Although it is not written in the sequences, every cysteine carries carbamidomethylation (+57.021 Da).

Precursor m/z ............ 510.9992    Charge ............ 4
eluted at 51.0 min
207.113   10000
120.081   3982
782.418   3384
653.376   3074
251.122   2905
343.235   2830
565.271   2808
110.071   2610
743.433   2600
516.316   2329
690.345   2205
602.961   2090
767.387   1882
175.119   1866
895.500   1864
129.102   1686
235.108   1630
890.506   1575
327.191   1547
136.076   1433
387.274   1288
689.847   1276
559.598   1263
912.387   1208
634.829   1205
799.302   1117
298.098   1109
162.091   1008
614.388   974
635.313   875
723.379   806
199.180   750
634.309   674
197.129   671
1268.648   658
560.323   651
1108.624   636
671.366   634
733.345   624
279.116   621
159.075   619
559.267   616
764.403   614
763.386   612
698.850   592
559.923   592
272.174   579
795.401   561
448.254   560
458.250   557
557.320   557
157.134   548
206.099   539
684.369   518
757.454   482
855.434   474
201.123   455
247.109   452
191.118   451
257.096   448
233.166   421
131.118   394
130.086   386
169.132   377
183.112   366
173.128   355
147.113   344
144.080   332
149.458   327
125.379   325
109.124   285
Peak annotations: y1 (175.12) | y3 (387.27) | y4 (516.32) | y5 (653.38) | y5²⁺ (327.19) | y6 (782.42) | y7 (895.50) | y7²⁺ (448.25) | y10 (1108.62) | y11 (1268.65) | y11²⁺ (634.83) | y12²⁺ (698.85) | y13²⁺ (767.39) | y14³⁺ (565.27) | y15³⁺ (602.96) | b2 (235.11) | y6-H2O (764.40) | y12-H2O²⁺ (689.85) | y12-NH3²⁺ (690.35) | a2 (207.11) | internal-CH (298.10) | imm(H) (110.07) | imm(F) (120.08)
Putative peptide: SFICHQCGGVIEHEVLR 99%
Molecular formula: C87H137N27O26S2
Error: +0.4 ppm
Share of listed intensity explained: 57%
Bond coverage: 12 of 16
From protein: rRNA metabolism protein, SBDS family protein (TGME49_202470, S8GNT1)
Organism: Toxoplasma gondii
Observed mass: 2039.968 Da
Order not fixed by the main ion series: S1-F2, G8-V10, V15-L16
Further peaks fit a co-eluting peptide: MFETAVPVK [z=2] - y1 (147.11) | b2 (279.12) | y3 (343.24) | y6 (614.39) | y7 (743.43) | y8 (890.51)

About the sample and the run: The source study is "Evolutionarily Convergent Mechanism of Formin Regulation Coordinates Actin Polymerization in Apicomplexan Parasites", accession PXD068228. The sample was obtained from Toxoplasma gondii ME49. Conditions of this sample: strain: ME49; extract: in-gel tryptic digest. Cleavage enzyme: trypsin. MS instrument: Orbitrap Eclipse.